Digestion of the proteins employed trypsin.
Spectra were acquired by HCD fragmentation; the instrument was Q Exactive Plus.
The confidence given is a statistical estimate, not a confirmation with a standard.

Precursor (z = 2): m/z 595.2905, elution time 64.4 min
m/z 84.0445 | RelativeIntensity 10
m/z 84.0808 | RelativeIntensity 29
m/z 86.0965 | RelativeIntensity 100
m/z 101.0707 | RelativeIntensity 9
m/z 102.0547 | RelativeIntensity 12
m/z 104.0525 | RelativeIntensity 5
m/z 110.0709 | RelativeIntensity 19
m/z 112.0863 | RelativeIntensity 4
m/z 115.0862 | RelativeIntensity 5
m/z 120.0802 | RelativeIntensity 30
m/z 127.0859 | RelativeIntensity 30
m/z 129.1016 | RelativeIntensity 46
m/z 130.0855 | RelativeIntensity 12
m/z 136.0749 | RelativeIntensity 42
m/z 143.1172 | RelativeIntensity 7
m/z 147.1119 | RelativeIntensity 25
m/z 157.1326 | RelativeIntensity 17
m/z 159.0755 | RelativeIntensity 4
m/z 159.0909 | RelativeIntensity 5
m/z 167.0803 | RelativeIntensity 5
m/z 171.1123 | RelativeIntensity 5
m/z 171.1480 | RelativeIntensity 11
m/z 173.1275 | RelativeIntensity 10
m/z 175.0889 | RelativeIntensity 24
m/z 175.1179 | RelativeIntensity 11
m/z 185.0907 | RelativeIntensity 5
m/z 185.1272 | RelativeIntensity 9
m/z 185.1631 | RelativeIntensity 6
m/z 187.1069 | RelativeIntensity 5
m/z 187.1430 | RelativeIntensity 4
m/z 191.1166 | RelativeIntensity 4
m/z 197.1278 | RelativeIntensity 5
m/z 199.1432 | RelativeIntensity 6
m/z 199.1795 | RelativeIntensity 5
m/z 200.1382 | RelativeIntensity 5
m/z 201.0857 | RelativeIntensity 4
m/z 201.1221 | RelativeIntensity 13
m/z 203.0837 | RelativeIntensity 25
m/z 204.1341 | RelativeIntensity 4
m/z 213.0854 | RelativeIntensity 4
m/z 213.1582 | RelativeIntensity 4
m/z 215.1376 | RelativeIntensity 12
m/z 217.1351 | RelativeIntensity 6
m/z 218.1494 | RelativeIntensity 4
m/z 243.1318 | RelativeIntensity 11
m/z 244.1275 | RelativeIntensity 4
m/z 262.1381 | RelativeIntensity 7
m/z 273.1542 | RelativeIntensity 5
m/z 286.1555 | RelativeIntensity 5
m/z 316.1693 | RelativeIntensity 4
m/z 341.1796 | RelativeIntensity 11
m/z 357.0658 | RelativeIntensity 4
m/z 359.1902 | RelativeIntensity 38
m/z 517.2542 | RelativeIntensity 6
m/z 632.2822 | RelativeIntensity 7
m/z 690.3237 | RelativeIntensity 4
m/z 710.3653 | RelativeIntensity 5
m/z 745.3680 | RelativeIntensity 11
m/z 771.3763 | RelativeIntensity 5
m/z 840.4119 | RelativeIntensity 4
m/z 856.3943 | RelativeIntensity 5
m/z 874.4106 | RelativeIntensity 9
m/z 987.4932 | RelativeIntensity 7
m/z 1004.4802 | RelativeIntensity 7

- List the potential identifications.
  AMIELDGTPN[Deamidated]K (confident)

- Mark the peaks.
  84.0445 (E-H2O immonium); 84.0808 (K-NH3 immonium); 86.0965 (L/I immonium); 102.0547 (E immonium); 104.0525 (M immonium); 129.1016 (y1-H2O); 130.0855 (y1-NH3); 147.1119 (y1); 175.0889 (a2); 203.0837 (b2); 244.1275 (y2-H2O); 262.1381 (y2); 316.1693 (b3); 341.1796 (y3-H2O); 359.1902 (y3); 517.2542 (y5); 632.2822 (y6); 745.3680 (y7); 856.3943 (y8-H2O); 874.4106 (y8); 987.4932 (y9)

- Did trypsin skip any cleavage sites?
  The peptide contains none.